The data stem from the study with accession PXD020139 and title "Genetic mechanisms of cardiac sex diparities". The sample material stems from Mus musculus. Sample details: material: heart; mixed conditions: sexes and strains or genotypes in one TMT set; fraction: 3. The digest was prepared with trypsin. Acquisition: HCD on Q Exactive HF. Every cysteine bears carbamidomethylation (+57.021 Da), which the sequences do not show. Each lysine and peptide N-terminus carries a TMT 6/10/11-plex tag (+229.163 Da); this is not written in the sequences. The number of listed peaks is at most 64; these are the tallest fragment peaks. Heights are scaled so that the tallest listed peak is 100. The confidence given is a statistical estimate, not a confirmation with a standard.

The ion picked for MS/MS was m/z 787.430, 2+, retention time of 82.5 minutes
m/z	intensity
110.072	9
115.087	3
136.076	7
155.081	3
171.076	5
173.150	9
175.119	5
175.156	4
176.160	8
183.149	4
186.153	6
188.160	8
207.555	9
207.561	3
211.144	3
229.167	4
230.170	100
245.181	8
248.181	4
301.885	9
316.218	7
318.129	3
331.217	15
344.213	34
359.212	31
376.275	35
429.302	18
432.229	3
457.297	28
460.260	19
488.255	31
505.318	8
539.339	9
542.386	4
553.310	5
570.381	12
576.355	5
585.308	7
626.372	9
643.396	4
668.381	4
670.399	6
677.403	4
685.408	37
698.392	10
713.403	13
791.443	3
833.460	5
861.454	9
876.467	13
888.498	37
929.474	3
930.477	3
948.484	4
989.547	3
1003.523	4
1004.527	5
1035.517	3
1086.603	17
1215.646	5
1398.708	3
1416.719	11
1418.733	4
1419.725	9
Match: EEPLYSSYK (prob. 99%)
Explained intensity: 50%
Bonds covered: 8 of 8
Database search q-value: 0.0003
Protein match: Anoctamin-10 (Ano10, Q8BH79)
Location: 301-309
Taxon: Mus musculus
Order not shown by the fragments: none
Peak labels:
110.072	9	n/a
115.087	3	n/a
136.076	7	imm Y
155.081	3	n/a
171.076	5	n/a
173.150	9	n/a
175.119	5	n/a
175.156	4	n/a
176.160	8	n/a
183.149	4	n/a
186.153	6	n/a
188.160	8	n/a
207.555	9	n/a
207.561	3	n/a
211.144	3	n/a
229.167	4	n/a
230.170	100	whole tag
245.181	8	n/a
248.181	4	n/a
301.885	9	n/a
316.218	7	n/a
318.129	3	n/a
331.217	15	a1
344.213	34	n/a
359.212	31	b1
376.275	35	y1
429.302	18	n/a
432.229	3	n/a
457.297	28	n/a
460.260	19	a2
488.255	31	b2
505.318	8	n/a
539.339	9	y2
542.386	4	n/a
553.310	5	n/a
570.381	12	n/a
576.355	5	n/a
585.308	7	b3
626.372	9	y3
643.396	4	n/a
668.381	4	n/a
670.399	6	a4
677.403	4	n/a
685.408	37	n/a
698.392	10	b4
713.403	13	y4
791.443	3	n/a
833.460	5	a5
861.454	9	b5
876.467	13	y5
888.498	37	n/a
929.474	3	n/a
930.477	3	b6-H2O
948.484	4	b6
989.547	3	y6
1003.523	4	n/a
1004.527	5	n/a
1035.517	3	b7
1086.603	17	y7
1215.646	5	y8
1398.708	3	n/a
1416.719	11	n/a
1418.733	4	n/a
1419.725	9	n/a